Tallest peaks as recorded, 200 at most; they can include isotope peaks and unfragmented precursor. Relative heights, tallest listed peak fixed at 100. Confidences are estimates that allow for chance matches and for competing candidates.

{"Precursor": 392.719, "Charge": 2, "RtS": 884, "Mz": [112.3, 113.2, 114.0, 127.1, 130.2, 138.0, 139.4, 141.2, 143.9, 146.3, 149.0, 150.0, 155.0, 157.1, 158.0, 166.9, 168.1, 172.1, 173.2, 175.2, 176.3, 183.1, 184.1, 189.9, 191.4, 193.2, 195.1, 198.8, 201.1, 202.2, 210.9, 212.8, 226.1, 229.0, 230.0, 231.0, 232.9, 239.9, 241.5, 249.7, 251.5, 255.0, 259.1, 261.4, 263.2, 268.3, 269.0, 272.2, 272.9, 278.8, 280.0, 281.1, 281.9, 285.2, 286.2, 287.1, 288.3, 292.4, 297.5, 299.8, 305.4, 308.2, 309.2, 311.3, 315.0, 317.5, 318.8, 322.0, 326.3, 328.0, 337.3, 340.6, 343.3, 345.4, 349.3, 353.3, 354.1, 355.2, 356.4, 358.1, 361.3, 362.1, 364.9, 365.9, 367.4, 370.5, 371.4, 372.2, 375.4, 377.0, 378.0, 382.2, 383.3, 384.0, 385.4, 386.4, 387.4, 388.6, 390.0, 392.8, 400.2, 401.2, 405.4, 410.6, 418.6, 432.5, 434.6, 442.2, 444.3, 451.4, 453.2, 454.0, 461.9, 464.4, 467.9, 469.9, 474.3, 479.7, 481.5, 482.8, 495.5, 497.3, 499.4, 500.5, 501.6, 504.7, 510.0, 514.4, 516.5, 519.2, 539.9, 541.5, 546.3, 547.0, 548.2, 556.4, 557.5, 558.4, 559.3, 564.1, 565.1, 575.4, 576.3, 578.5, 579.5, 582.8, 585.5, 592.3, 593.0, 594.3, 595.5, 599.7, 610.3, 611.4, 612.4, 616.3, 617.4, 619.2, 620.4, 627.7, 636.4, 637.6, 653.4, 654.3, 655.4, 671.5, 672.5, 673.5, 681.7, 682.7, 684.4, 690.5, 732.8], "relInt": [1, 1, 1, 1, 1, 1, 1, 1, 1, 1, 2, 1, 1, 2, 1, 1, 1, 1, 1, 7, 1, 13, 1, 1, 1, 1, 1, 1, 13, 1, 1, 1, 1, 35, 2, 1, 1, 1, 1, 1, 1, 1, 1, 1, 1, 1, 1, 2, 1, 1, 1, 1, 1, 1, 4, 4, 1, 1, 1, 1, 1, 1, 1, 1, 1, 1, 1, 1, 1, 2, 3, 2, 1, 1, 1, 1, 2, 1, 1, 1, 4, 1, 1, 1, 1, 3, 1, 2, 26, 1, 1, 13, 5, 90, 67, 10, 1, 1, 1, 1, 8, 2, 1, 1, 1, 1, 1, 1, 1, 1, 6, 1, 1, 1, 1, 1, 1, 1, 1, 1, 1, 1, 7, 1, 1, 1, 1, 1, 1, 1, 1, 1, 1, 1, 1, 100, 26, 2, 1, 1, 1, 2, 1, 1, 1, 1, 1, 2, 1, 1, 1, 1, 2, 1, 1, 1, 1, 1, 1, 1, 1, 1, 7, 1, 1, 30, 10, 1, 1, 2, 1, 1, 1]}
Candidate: IDGNPIR
Confidence in the match: almost certain, 99%
Modifications: none
Molecular formula: C33H57N11O11
Calculated mass: 783.4239 Da
Matched intensity: 77%
Backbone bonds with an ion: 5 of 6
Taxon: Eubacterium maltosivorans
Order taken from the database: P5-I6
Peak identities: 175.2 [y1]; 385.4 [y3]; 499.4 [y4]; 556.4 [y5]; 671.5 [y6]; 229.0 [b2]; 286.2 [b3]; 400.2 [b4]; 610.3 [b6]; 653.4 [y6-H2O]; 382.2 [b4-H2O]; 201.1 [a2]; 384.0 [p-H2O 2+]; 386.4 [y3 isotope]; 401.2 [b4 isotope]; 500.5 [y4 isotope]; 557.5 [y5 isotope]; 611.4 [b6 isotope]; 654.3 [y6-H2O isotope]; 672.5 [y6 isotope]

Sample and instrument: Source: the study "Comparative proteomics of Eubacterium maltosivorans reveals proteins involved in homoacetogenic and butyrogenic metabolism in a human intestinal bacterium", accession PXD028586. Species: Eubacterium maltosivorans. The digest was prepared with trypsin. Run on LTQ Orbitrap, fragmented with CID. Expect fragment mass errors of up to 0.5 m/z.